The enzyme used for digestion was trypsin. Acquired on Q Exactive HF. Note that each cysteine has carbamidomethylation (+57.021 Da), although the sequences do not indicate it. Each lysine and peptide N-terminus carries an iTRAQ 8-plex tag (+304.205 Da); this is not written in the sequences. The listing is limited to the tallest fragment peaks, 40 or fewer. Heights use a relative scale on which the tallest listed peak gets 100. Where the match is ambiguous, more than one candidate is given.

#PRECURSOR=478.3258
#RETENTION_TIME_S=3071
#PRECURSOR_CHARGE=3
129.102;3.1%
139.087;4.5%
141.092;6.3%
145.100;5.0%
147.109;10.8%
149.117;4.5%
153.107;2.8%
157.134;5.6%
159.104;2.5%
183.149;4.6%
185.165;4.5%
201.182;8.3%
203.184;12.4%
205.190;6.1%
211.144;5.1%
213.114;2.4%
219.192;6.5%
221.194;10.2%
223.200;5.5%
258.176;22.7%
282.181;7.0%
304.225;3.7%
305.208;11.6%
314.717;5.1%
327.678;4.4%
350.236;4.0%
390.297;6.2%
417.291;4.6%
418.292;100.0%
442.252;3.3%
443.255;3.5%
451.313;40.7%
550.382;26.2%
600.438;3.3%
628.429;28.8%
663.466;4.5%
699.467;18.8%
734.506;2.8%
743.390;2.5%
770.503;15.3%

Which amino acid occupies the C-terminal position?
K, that is, lysine.

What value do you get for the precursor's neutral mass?
1431.956 Da, obtained as 3 × (m/z − 1.00728).

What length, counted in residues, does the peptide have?
The peptide is 8 residues long.

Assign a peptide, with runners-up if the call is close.
LPLAAIVK
Reliability: very strong, 99%

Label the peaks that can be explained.
183.149  int(PL-CO)
211.144  int(PL)
282.181  int(PLA)
390.297  a1
418.292  b1
451.313  y1
550.382  y2
600.438  a3
628.429  b3
663.466  y3
699.467  b4
734.506  y4
770.503  b5